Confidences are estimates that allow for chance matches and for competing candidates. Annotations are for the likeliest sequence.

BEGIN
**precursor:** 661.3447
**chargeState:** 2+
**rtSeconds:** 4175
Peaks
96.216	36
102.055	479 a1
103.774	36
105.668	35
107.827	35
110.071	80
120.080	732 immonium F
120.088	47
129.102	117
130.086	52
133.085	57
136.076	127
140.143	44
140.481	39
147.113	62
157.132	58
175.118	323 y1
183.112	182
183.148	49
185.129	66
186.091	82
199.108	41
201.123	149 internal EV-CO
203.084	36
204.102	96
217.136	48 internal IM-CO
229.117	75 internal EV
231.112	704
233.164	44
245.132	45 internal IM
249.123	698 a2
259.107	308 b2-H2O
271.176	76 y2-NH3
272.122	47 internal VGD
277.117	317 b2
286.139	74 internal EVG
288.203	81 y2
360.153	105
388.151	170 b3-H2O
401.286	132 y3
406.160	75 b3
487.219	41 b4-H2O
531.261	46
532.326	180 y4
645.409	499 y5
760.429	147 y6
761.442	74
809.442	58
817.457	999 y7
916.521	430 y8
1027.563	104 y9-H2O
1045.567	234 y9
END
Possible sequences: {"EFEVGDIMLIR": "firm, 99%"}
Calculated monoisotopic mass: 1320.6748 Da; Explained intensity: 73%; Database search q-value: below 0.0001; Protein: Purine nucleoside phosphorylase (PNP, A0A8C0MLT7); Residues: 124-134; Observed mass: 1320.675 Da; Residues whose order the peaks leave open: E1-F2

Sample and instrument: The sample was sourced from Canis lupus familiaris. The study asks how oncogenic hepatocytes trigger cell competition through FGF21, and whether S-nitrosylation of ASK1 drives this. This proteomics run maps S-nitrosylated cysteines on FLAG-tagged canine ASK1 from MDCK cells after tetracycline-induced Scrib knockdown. The sample: strain: MDCK; material: cells; genotype: FLAG-tagged ASK1 stable expression with tetracycline-inducible Scrib shRNA; extract: biotin switch, anti-FLAG immunoprecipitation of ASK1, trypsin digest. The digesting enzyme was trypsin. Which instrument? Q Exactive.